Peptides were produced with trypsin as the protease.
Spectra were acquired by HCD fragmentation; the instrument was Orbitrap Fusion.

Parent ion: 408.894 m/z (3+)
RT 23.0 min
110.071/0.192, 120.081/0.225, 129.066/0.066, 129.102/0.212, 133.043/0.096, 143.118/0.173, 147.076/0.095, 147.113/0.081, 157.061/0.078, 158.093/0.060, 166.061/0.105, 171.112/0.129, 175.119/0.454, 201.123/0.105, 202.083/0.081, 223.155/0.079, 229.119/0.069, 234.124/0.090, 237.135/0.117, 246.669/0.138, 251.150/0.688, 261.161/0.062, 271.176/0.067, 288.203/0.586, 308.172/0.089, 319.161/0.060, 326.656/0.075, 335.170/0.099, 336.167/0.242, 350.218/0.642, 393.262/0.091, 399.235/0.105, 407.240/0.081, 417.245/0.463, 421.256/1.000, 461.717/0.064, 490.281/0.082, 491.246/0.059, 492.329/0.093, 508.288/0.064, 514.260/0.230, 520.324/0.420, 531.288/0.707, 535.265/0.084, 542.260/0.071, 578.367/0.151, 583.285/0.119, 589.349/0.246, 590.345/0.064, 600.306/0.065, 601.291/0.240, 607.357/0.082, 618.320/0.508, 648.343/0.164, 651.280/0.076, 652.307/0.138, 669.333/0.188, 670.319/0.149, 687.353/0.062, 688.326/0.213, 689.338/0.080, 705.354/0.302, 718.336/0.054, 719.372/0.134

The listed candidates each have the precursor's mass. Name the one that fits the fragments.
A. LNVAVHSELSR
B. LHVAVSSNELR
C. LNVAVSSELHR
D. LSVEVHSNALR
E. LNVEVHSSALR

Option B. In terms of matched b and y ions, the counts are 1 for A, 11 for B, 1 for C, 3 for D and 2 for E.

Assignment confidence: 0.99
Marked peaks:
ion	m/z
y1	175.119
y2	288.203
y3	417.245
y4	531.288
y5	618.320
y6	705.354
b2	251.150
b3	350.218
b4	421.256
b5	520.324
b6	607.357
y1-NH3	158.093
y2-NH3	271.176
y3-H2O	399.235
y4-NH3	514.260
y5-H2O	600.306
y5-NH3	601.291
y6-NH3	688.326
b6-H2O	589.349
a2	223.155
a4	393.262
a5	492.329
int. VA-CO	143.118
int. VA	171.112
int. SN	202.083
int. HV	237.135
int. HVA	308.172
int. HVAV	407.240
imm(H)	110.071